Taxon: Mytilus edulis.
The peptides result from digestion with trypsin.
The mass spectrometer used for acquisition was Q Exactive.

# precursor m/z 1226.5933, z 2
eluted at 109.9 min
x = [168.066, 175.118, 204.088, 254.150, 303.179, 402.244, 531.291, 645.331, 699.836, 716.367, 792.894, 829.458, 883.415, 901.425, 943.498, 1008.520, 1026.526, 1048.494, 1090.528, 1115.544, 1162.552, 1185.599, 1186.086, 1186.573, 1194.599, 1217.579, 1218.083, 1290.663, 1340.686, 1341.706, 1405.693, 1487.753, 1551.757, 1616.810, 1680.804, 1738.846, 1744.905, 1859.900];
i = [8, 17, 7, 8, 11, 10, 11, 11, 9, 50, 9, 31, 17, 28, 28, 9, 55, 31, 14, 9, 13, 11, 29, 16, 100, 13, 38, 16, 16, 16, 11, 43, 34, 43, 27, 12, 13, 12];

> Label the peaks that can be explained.
175.118 (y1), 303.179 (y2), 402.244 (y3), 531.291 (y4), 645.331 (y5), 716.367 (y6), 829.458 (y7), 943.498 (y8), 1090.528 (y9), 1290.663 (y11), 1551.757 (y13), 1680.804 (y14), 901.425 (b9), 1048.494 (b10), 1162.552 (b11), 1026.526 (y9-64), 1185.599 (y10-18), 1186.573 (y10-17), 1340.686 (y12-64), 1487.753 (y13-64), 1616.810 (y14-64), 1744.905 (y15-64), 254.150 (b3-18), 883.415 (b9-18), 1194.599 (precursor-64(2+)), 1217.579 (precursor-18(2+)), 1218.083 (precursor-17(2+))

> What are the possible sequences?
GTLGEADKEFNSIM[Oxidation]NLANEVQR [secure]